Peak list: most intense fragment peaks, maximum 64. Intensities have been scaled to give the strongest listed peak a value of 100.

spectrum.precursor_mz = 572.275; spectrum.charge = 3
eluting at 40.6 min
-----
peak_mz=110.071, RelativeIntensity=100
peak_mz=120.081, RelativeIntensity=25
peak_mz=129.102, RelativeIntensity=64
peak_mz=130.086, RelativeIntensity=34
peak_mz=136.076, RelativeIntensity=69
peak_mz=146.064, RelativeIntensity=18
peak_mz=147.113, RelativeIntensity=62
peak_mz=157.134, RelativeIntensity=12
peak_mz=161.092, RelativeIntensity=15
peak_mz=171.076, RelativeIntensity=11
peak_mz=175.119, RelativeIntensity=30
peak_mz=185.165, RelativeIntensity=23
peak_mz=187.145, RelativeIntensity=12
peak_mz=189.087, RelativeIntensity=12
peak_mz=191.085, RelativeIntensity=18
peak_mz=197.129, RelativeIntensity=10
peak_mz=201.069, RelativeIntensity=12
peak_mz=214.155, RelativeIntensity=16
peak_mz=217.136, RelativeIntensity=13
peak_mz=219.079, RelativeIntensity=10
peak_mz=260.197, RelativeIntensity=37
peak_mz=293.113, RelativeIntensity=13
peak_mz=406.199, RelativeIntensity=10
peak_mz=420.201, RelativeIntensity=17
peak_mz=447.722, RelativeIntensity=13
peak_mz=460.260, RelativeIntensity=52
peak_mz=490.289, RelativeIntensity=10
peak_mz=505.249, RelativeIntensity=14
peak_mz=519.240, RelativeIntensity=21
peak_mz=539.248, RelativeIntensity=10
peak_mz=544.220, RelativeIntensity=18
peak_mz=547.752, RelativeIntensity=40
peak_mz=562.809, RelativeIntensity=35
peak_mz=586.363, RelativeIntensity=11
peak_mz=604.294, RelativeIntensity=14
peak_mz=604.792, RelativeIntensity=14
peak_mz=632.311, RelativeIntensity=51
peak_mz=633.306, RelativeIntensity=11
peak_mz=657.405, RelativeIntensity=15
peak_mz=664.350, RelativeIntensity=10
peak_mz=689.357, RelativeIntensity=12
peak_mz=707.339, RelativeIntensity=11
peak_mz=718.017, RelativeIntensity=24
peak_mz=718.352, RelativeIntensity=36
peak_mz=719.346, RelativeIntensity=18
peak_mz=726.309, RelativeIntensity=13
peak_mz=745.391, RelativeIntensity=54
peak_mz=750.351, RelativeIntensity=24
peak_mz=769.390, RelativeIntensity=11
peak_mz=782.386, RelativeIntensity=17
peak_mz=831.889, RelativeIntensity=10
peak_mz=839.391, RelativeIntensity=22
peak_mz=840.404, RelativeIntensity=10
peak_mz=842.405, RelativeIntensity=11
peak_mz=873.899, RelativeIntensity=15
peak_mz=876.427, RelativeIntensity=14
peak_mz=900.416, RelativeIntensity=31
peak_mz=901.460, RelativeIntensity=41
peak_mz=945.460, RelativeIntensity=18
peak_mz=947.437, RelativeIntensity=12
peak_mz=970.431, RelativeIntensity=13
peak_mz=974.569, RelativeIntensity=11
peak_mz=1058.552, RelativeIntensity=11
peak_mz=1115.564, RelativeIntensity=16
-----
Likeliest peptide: DSKHEELMLGDPCLK
Chance of being right: 0.99
Mods: none | Elemental formula: C72H119N19O25S2 | Theoretical neutral mass: 1713.8066 Da | Bond coverage: 7 of 14 | From protein: Bifunctional glutamate/proline--tRNA ligase (Eprs1, Q8CGC7) | Location: 648-662
Peak annotations:
  147.113 y1
  260.197 y2
  460.260 y4
  632.311 y6
  745.391 y7
  876.427 y8
  726.309 b6
  839.391 b7
  420.201 b7^2
  970.431 b8
  129.102 y1-18
  130.086 y1-17
  110.071 Imm-H

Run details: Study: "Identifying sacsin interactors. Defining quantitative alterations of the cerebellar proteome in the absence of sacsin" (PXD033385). The study covers Homo sapiens and Mus musculus. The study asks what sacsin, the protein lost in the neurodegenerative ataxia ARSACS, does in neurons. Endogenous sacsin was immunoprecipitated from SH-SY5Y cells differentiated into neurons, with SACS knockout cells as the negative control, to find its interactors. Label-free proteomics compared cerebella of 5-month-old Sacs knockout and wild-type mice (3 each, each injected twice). Enzyme: trypsin. Frag. method: HCD.